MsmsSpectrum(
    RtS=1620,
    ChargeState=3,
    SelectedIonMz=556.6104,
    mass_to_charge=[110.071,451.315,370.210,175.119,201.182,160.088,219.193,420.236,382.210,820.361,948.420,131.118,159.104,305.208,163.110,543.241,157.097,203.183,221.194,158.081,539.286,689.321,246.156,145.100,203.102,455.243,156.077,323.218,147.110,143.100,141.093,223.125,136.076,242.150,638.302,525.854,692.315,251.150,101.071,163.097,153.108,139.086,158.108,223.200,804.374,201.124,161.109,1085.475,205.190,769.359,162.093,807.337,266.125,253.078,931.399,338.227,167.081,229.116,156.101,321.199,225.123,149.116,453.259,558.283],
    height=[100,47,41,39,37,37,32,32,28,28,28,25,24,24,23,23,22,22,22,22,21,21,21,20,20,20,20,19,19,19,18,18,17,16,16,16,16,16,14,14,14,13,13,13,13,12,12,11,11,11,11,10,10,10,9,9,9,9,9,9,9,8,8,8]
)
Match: IQEVLHQMGQEEAR, probability 99%
Mods: none
Chemical formula: C69H114N22O24S
Error: -0.2 ppm
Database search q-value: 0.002
Protein: Putative caprin-1-like isoform X2 (C7M84_000474, A0A423TWD5)
Taxon: Penaeus vannamei
Residues whose order the peaks leave open: I1-Q2, E3-L5, G9-E12
Peak identities: 101.071 is Q immonium | 110.071 is H immonium | 175.119 is y1 | 225.123 is b2-NH3 | 242.150 is b2 | 246.156 is y2 | 543.241 is y9(2+) | 689.321 is y6 | 769.359 is y13-NH3(2+) | 820.361 is y7 | 931.399 is y8-NH3 | 948.420 is y8 | 1085.475 is y9

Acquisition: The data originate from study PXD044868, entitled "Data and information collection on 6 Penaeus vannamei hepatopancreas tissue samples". This one is from Penaeus vannamei. Shrimp (Penaeus vannamei) were injected with dsRNA against interferon regulatory factor (PvIRF) or control EGFP dsRNA, then infected with white spot syndrome virus 12 h later. Hepatopancreas was collected 12 h after infection, pooled into three subgroups per group, and profiled by iTRAQ quantitative proteomics. Experimental condition: material: hepatopancreas; treatment: white spot syndrome virus infection; time: 12 h post infection. The protein sample was treated with trypsin for digestion. Acquisition was done on Q Exactive HF.